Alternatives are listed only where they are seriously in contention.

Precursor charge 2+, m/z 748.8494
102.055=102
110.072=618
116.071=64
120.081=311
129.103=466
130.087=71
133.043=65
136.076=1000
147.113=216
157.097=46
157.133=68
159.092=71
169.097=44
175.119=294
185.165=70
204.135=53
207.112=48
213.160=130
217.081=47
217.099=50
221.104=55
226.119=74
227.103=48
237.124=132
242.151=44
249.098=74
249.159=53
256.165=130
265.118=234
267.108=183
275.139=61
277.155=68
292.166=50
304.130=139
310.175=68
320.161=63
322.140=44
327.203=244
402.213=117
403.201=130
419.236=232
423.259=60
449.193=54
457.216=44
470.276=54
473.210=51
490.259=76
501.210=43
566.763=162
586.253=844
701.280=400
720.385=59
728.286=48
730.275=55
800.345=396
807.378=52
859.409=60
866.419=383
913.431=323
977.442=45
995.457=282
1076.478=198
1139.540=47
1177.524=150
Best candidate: VGYTYLVDHNC(cam)R (confidence 0.99)
Monoisotopic mass: 1495.6878 Da
Share of listed intensity explained: 57%
Bond coverage: 8 of 11
Species: Neurospora crassa
Neutral mass: 1495.684 Da
Peak annotations:
| m/z | ion |
|---|---|
| 110.072 | immonium H |
| 129.103 | a_2 |
| 133.043 | immonium C(cam) |
| 136.076 | immonium Y |
| 157.097 | b_2 |
| 175.119 | y_1 |
| 185.165 | internal LV-CO |
| 213.160 | internal LV |
| 237.124 | internal YT-CO |
| 249.159 | internal YL-CO |
| 265.118 | internal YT |
| 277.155 | internal YL |
| 292.166 | a_3 |
| 304.130 | internal GYT-H2O |
| 320.161 | b_3 |
| 322.140 | internal GYT |
| 403.201 | b_4-H2O |
| 449.193 | y_3 |
| 457.216 | y_7^2 |
| 586.253 | y_4 |
| 701.280 | y_5 |
| 800.345 | y_6 |
| 913.431 | y_7 |

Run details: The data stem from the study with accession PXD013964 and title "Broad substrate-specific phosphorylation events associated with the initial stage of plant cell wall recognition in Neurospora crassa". Species: Neurospora crassa. Conditions of this sample: strain: FGSC 2489; genotype: wild type; medium: Vogel's salts, pre-grown on 2% sucrose; treatment: D-galacturonic acid + L-rhamnose; dose: 1 mM each; time: 2 minute. Proteolysis was carried out with trypsin. Instrument = Q Exactive.